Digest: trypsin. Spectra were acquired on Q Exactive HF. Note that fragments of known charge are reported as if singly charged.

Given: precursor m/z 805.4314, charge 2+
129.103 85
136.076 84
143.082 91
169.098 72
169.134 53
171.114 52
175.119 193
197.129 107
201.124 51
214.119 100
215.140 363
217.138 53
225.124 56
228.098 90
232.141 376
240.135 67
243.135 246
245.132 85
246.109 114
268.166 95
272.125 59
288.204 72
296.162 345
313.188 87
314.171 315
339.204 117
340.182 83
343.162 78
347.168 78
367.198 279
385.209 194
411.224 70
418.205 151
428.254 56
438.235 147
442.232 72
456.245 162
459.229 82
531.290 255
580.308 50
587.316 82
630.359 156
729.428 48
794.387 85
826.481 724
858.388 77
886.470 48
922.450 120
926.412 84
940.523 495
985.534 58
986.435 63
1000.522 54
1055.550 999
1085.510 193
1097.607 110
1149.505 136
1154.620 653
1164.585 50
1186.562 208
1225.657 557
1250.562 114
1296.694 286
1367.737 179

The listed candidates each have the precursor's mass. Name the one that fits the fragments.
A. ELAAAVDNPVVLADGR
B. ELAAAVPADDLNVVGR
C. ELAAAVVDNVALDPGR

Result: A, ELAAAVDNPVVLADGR. Matched fragment ions of the b and y series: 18 for A, 11 for B and 11 for C.

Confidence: 99%
Explained peaks: 175.119 [y1], 232.141 [y2], 347.168 [y3], 418.205 [y4], 531.290 [y5], 630.359 [y6], 729.428 [y7], 826.481 [y8], 940.523 [y9], 1055.550 [y10], 1154.620 [y11], 1225.657 [y12], 1296.694 [y13], 1367.737 [y14], 243.135 [b2], 314.171 [b3], 385.209 [b4], 456.245 [b5], 225.124 [b2-H2O], 296.162 [b3-H2O], 367.198 [b4-H2O], 438.235 [b5-H2O], 215.140 [a2], 428.254 [a5], 143.082 [internal AA], 169.134 [internal PV-CO], 171.114 [internal AV], 197.129 [internal PV], 214.119 [internal AAA], 313.188 [internal AAAV]